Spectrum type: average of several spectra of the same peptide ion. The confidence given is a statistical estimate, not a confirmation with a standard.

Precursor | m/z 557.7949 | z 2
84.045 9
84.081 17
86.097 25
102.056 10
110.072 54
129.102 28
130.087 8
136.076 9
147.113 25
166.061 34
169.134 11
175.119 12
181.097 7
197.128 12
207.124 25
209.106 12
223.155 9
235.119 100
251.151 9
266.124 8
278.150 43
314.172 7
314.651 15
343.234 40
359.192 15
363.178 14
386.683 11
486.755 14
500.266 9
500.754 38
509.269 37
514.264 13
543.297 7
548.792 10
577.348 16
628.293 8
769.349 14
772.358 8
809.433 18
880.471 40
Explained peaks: 147.113 = y1, 343.234 = y3, 577.348 = y5, 809.433 = y7, 880.471 = y8, 509.269 = y9++, 235.119 = b2, 772.358 = b7, 386.683 = b7++, 129.102 = y1-H2O, 130.087 = y1-NH3, 500.266 = y9-H2O++, 500.754 = y9-NH3++, 207.124 = a2, 548.792 = parent-H2O++, 169.134 = int PV-CO, 197.128 = int PV, 209.106 = int HA, 84.081 = imm(K-NH3), 110.072 = imm(H)
Peptide: PHATMPHPVK
Match confidence: 99%
Mods: none | Elemental formula: C50H79N15O12S | Explained intensity: 65%

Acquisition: Sample organism: Escherichia coli. The spectra were recorded with HCD fragmentation.